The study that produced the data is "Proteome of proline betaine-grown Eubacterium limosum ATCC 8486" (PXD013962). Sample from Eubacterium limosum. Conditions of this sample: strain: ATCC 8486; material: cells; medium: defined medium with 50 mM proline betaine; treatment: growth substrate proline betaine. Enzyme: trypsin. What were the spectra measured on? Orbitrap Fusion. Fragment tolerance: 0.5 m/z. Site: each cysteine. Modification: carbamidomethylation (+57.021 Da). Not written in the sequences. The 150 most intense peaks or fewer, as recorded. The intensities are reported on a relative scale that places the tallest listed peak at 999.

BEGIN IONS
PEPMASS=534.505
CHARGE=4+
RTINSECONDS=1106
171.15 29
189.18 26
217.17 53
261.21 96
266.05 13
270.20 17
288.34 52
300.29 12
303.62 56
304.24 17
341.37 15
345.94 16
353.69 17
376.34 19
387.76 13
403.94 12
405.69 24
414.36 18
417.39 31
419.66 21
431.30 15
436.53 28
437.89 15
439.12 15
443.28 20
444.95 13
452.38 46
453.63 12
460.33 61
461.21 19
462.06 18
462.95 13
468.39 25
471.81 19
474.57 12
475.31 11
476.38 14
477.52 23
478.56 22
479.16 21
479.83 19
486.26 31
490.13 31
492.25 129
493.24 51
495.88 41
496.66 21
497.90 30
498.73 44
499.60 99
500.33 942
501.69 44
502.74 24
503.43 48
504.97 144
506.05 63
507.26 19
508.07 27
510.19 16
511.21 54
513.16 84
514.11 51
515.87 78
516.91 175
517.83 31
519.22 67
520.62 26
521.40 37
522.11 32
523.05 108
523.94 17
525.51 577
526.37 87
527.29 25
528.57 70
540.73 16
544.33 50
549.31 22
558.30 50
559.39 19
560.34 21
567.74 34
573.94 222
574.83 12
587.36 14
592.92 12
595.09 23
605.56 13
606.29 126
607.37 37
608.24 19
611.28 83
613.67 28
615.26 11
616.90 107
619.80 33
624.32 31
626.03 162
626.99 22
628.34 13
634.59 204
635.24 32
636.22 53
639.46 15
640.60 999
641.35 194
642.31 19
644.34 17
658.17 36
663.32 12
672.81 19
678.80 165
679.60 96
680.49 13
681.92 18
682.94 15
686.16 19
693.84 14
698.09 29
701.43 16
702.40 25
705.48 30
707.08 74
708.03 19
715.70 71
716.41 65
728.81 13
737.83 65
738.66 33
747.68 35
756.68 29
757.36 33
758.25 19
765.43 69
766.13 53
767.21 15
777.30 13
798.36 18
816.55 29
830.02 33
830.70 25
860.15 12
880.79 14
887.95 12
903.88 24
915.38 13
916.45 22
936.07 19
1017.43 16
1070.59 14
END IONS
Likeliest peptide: TDAEVKEDDKTPTVTEDNK
Estimated probability: 99%
PTMs: none
Elemental formula: C87H143N23O39
Matched intensity: 25%
Bond coverage: 6 of 18
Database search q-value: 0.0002
Taxon: Eubacterium limosum
Precursor neutral mass: 2133.991 Da
Fragment annotation: y2 261.21, y4 504.97, y5 606.29, y15+++ 573.94, y17+++ 640.60, y18+++ 678.80, b11++ or y16+++ 616.90, b6-H2O or b17+++ 626.03, y4 iso1 506.05, y5 iso1 607.37